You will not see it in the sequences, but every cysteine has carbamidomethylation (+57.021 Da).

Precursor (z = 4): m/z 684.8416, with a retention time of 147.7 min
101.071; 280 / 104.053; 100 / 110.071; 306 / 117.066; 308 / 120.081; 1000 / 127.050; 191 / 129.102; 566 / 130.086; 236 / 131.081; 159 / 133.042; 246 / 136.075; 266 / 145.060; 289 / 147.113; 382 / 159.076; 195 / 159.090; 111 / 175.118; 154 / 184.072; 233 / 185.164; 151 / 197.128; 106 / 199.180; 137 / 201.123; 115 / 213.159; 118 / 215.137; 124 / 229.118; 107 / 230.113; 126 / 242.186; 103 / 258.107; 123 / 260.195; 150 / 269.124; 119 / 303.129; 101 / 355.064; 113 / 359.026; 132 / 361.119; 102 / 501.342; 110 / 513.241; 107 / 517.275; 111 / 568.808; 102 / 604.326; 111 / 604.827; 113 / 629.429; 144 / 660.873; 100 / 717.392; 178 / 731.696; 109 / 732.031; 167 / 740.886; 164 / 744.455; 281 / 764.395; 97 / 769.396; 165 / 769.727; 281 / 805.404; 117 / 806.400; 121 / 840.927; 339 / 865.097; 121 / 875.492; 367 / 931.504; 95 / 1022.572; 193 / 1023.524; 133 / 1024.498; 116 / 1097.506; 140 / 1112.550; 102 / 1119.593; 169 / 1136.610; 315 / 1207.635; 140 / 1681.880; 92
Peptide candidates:
- GSGTQLFDHIAECLANFMDKLQIK (prob. 0.99)
Molecular formula: C120H190N32O37S2
Theoretical neutral mass: 2735.3411 Da
Explained intensity: 74%
Backbone bonds with an ion: 18 of 23
Neutral mass: 2735.337 Da
Matched peaks:
101.071; 280 = Q immonium / 104.053; 100 = M immonium / 110.071; 306 = H immonium / 117.066; 308 = a2 / 120.081; 1000 = F immonium / 127.050; 191 = b2-H2O / 129.102; 566 = y1-H2O / 130.086; 236 = y1-NH3 / 131.081; 159 = internal-GT-CO / 133.042; 246 = C(cam) immonium / 136.075; 266 = ? / 145.060; 289 = b2 / 147.113; 382 = y1 / 159.076; 195 = internal-GT / 159.090; 111 = ? / 175.118; 154 = ? / 184.072; 233 = b3-H2O / 185.164; 151 = ? / 197.128; 106 = ? / 199.180; 137 = ? / 201.123; 115 = ? / 213.159; 118 = ? / 215.137; 124 = ? / 229.118; 107 = ? / 230.113; 126 = internal-TQ / 242.186; 103 = y2-H2O / 258.107; 123 = ? / 260.195; 150 = y2 / 269.124; 119 = ? / 303.129; 101 = b4 / 355.064; 113 = ? / 359.026; 132 = ? / 361.119; 102 = internal-AEC / 501.342; 110 = y4 / 513.241; 107 = internal-LFDH / 517.275; 111 = ? / 568.808; 102 = y9 2+ / 604.326; 111 = y10 2+ / 604.827; 113 = y10 2+ M+1 / 629.429; 144 = y5 / 660.873; 100 = y11 2+ / 717.392; 178 = ? / 731.696; 109 = y18 3+ / 732.031; 167 = y18 3+ M+1 / 740.886; 164 = y12 2+ / 744.455; 281 = y6 / 764.395; 97 = ? / 769.396; 165 = y19 3+ / 769.727; 281 = y19 3+ M+1 / 805.404; 117 = y13 2+ / 806.400; 121 = ? / 840.927; 339 = y14 2+ / 865.097; 121 = ? / 875.492; 367 = y7 / 931.504; 95 = ? / 1022.572; 193 = y8 / 1023.524; 133 = y17 2+ / 1024.498; 116 = ? / 1097.506; 140 = ? / 1112.550; 102 = ? / 1119.593; 169 = y9-NH3 / 1136.610; 315 = y9 / 1207.635; 140 = y10 / 1681.880; 92 = ?

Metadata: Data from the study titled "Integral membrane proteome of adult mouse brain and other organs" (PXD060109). organism=Mus musculus. Digestion: trypsin.